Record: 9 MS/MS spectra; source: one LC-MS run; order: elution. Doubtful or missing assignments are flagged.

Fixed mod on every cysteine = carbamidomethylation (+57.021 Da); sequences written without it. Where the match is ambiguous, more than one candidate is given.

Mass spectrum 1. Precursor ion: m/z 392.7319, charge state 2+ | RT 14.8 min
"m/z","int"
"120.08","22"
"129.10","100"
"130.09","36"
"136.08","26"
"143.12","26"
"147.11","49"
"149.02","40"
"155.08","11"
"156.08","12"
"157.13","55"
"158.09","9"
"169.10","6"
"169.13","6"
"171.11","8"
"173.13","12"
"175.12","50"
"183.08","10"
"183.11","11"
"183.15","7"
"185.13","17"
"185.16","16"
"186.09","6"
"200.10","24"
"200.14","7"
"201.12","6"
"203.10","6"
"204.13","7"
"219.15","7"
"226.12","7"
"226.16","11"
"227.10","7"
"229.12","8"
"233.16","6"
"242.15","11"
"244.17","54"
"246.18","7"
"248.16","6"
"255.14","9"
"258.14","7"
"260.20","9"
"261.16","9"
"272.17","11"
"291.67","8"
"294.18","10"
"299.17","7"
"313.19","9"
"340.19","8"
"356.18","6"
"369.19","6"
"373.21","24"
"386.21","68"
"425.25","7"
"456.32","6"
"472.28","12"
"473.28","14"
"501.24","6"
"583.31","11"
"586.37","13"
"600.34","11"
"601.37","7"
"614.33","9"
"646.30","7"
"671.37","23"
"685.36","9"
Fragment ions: none made
ID: no reliable match

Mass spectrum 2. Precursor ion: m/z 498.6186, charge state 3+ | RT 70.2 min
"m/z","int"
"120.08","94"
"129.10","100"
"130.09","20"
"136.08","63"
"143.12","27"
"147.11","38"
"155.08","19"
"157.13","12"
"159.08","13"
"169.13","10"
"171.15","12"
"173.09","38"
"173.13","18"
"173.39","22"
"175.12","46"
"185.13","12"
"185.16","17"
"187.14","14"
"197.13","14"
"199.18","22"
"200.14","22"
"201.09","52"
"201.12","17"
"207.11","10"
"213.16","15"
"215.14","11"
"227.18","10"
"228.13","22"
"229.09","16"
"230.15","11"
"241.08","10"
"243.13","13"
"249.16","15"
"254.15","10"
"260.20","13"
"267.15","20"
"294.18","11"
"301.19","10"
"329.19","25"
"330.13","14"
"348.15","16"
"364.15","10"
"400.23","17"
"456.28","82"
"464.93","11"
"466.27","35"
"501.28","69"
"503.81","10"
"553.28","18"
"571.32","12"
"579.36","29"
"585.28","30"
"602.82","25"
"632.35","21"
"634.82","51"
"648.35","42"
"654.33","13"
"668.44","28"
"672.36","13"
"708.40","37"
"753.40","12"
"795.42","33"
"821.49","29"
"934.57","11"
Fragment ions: 175.12 y1, 466.27 y3, 579.36 y4, 708.40 y5, 821.49 y6, 934.57 y7, 632.35 y10++, 230.15 b2, 672.36 b6, 136.08 imm(Y)
ID: TKEEALLEIYKR via the M+1 peak, probability 99%
Explained intensity: 19%

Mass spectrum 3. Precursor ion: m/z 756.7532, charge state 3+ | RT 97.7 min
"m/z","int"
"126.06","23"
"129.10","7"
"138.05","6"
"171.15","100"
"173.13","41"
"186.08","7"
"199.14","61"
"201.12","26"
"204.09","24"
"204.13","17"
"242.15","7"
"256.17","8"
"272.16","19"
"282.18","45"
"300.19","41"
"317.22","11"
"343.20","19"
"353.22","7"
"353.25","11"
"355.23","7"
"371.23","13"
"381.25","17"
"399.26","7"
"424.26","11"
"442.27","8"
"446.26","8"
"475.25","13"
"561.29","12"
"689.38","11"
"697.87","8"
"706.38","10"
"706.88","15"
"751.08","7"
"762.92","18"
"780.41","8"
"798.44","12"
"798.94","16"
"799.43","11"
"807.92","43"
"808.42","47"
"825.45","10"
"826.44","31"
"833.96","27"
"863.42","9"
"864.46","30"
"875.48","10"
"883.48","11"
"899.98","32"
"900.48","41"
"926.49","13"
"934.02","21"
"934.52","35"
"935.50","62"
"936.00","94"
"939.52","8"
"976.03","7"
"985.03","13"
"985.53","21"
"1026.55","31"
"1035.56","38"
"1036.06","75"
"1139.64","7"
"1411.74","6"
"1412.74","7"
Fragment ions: 204.13 y2, 317.22 y3, 446.26 y4, 561.29 y5, 689.38 y6, 826.44 y7, 939.52 y8, 1026.55 y9, 1139.64 y10, 807.92 y13++, 864.46 y14++, 899.98 y15++, 935.50 y16++, 985.03 y17++, 1035.56 y18++, 199.14 b2, 300.19 b3, 399.26 b4, 129.10 y1-H2O, 926.49 y16-H2O++, 976.03 y17-H2O++, 282.18 b3-H2O, 381.25 b4-H2O, 171.15 a2, 751.08 precursor-NH3+++, 173.13 int(VT-CO), 201.12 int(VT), 242.15 int(VAA), 256.17 int(AAL), 272.16 int(TVA), 343.20 int(TVAA), 355.23 int(VAAL), 371.23 int(VTVA), 808.42 y13++ M+1, 900.48 y15++ M+1, 936.00 y16++ M+1, 985.53 y17++ M+1, 1036.06 y18++ M+1
ID: VVTVAALGTN[+203.0794]ISIHKDEIGK, probability 70%; VVTVAALGT[+203.0794]NISIHKDEIGK, probability 15%

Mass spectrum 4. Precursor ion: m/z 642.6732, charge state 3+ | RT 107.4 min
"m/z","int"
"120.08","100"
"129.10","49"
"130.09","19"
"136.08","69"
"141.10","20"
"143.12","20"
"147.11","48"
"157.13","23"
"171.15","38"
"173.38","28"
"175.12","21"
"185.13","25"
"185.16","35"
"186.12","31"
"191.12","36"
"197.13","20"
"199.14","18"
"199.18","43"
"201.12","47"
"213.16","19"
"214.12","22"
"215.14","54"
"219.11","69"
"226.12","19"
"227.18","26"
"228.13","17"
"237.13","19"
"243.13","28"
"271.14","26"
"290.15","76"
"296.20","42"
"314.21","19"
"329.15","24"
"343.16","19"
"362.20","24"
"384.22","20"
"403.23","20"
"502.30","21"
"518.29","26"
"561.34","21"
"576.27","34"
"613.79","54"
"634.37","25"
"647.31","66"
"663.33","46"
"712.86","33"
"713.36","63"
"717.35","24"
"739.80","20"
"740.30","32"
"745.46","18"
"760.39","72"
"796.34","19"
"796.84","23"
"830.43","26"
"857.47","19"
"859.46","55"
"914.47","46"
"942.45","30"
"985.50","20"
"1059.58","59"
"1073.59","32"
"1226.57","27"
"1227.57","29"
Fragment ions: none made
ID: unknown

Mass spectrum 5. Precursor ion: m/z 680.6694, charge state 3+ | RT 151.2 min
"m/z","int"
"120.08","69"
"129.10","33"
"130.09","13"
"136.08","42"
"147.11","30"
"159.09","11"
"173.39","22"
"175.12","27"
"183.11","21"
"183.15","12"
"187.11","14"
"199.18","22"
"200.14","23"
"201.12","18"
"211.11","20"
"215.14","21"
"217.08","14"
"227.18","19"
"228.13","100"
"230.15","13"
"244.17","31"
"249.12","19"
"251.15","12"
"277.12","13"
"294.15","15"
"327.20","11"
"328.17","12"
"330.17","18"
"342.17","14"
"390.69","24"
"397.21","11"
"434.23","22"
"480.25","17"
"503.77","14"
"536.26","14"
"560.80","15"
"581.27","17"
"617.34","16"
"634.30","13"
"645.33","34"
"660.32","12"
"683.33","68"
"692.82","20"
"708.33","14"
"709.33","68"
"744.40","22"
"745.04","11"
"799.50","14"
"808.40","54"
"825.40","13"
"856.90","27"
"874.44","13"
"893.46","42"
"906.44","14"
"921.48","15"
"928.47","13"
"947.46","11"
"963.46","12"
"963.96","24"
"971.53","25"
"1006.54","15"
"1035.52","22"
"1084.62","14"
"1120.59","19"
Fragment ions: 147.11 y1, 294.15 y2, 480.25 y4, 856.90 y15++, 906.44 y16++, 963.46 y17++, 228.13 b2, 327.20 b3, 129.10 y1-H2O, 130.09 y1-NH3, 230.15 y2-CH4SO, 581.27 y10-H2O++, 874.44 y16-CH4SO++, 211.11 b2-NH3, 397.21 b4-NH3, 200.14 a2, 330.17 int(SEI), 120.08 imm(F), 963.96 y17++ M+1
ID: INVSEIFGSHVFNDSVM[+15.9949]K via the M+1 peak, probability 90%
Explained intensity: 33%

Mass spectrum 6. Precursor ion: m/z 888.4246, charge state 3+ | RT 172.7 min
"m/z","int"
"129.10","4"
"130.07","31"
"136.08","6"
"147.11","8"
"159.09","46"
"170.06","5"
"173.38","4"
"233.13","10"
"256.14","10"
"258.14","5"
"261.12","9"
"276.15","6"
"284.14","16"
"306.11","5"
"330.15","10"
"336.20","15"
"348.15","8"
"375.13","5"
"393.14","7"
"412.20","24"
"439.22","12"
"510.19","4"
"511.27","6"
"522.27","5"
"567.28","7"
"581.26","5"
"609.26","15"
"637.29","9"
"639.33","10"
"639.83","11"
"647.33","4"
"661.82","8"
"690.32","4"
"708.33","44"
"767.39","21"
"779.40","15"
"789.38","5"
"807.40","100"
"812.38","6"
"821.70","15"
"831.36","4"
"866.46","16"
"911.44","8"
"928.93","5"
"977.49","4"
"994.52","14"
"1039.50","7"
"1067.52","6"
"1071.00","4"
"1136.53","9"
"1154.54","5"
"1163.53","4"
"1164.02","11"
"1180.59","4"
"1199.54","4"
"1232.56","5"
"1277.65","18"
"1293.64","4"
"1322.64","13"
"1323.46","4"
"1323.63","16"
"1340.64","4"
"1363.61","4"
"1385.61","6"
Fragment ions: none made
ID: no reliable match

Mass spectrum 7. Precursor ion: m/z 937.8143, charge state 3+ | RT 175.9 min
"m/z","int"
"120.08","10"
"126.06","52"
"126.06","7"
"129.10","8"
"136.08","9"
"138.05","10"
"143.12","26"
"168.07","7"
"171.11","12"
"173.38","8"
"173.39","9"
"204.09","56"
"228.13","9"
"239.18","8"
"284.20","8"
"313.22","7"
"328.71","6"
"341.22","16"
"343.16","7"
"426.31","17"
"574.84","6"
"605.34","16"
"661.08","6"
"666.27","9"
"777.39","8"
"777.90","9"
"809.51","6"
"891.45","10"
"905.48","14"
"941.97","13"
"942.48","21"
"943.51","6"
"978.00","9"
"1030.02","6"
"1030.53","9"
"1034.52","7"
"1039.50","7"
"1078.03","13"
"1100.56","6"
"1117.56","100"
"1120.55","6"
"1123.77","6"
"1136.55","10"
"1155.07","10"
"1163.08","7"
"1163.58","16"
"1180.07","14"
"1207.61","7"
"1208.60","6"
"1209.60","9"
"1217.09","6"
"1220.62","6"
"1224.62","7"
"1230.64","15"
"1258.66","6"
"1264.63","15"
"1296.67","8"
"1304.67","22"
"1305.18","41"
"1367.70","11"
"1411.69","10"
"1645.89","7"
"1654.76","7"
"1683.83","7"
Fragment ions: 605.34 y5, 905.48 y8, 1117.56 y10, 1230.64 y11, 1367.70 y12, 777.39 y13++, 891.45 y15++, 941.97 y16++, 1034.52 y18++, 1264.63 y21++, 171.11 b2, 284.20 b3, 341.22 b4, 1030.53 b9, 1258.66 b11, 143.12 a2, 313.22 a4, 136.08 imm(Y), 777.90 y13++ M+1, 942.48 y16++ M+1
ID: GLLGLS[+203.0794]NATVEWHIPDTAQPGIYR, probability 40%; GLLGLSN[+203.0794]ATVEWHIPDTAQPGIYR, probability 25%

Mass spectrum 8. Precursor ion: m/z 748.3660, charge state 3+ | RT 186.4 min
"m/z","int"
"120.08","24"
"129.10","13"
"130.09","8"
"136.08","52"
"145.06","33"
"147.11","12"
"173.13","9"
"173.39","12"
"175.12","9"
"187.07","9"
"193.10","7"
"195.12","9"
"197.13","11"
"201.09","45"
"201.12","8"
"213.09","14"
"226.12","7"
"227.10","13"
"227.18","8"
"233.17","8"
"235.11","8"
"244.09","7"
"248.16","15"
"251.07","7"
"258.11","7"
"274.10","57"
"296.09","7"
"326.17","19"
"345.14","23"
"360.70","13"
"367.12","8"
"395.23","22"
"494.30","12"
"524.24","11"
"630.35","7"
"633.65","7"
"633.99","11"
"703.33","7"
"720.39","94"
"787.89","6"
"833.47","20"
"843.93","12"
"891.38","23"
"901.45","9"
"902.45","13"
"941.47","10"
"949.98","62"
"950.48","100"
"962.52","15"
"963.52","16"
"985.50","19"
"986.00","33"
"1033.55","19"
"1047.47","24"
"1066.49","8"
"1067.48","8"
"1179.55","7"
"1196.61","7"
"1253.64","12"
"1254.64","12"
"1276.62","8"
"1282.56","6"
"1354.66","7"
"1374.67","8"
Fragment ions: 147.11 y1, 248.16 y2, 395.23 y3, 494.30 y4, 720.39 y6, 360.70 y6++, 833.47 y7, 962.52 y8, 1033.55 y9, 1196.61 y10, 1253.64 y11, 901.45 y16++, 949.98 y17++, 985.50 y18++, 145.06 b2, 274.10 b3, 345.14 b4, 891.38 b9, 1047.47 b11, 129.10 y1-H2O, 130.09 y1-NH3, 941.47 y17-NH3++, 187.07 int(GE), 201.09 int(EA), 227.10 int(PE), 235.11 int(YA), 258.11 int(GEA), 326.17 int(PEV), 120.08 imm(F), 136.08 imm(Y), 950.48 y17++ M+1, 963.52 y8 M+1, 986.00 y18++ M+1, 1254.64 y11 M+1
ID: SGEAPDLAQVGYAELPEVFTK, carrying a sodium ion in place of a proton (+21.982 Da) at an undetermined site, probability 90%

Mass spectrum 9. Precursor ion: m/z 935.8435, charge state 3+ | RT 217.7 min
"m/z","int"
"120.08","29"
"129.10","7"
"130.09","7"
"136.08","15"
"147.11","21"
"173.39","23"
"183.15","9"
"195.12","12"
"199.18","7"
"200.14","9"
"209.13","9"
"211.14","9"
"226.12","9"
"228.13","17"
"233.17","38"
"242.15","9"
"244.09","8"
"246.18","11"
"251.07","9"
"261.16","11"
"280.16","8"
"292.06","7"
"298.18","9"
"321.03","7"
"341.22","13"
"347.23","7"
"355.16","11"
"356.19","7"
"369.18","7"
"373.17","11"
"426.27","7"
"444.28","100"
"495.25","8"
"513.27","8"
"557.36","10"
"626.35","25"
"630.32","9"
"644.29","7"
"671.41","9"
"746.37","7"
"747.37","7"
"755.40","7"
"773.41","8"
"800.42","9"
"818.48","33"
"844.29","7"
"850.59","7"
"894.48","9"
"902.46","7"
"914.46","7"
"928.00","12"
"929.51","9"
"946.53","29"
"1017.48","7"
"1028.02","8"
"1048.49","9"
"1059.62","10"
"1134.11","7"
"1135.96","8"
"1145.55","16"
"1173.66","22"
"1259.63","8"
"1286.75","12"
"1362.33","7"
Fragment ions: 147.11 y1, 246.18 y2, 347.23 y3, 444.28 y4, 557.36 y5, 671.41 y6, 818.48 y7, 946.53 y8, 1059.62 y9, 1173.66 y10, 1286.75 y11, 261.16 b2, 773.41 b7, 129.10 y1-H2O, 130.09 y1-NH3, 426.27 y4-H2O, 1259.63 b11-H2O, 233.17 a2, 929.51 precursor-H2O+++, 183.15 int(IP-CO), 200.14 int(NI-CO), 211.14 int(IP), 228.13 int(NI), 242.15 int(QL), 244.09 int(DQ), 280.16 int(PLS-H2O), 298.18 int(PLS), 341.22 int(LLN), 356.19 int(NIQ), 513.27 int(PLSTN), 626.35 int(PLSTNI), 120.08 imm(F)
ID: FIPLSTNIFEDQLLNIQFNIPTVK via the M+1 peak, probability 80%; FIPLSTNIFEDQ[+0.9840]LLNIQFNIPTVK, probability 15%

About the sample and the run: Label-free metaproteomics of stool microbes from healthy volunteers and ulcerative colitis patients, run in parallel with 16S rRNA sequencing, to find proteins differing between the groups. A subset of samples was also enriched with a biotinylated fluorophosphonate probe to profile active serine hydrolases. The proteins were cleaved with trypsin. Spectra were recorded on Orbitrap Fusion using HCD fragmentation.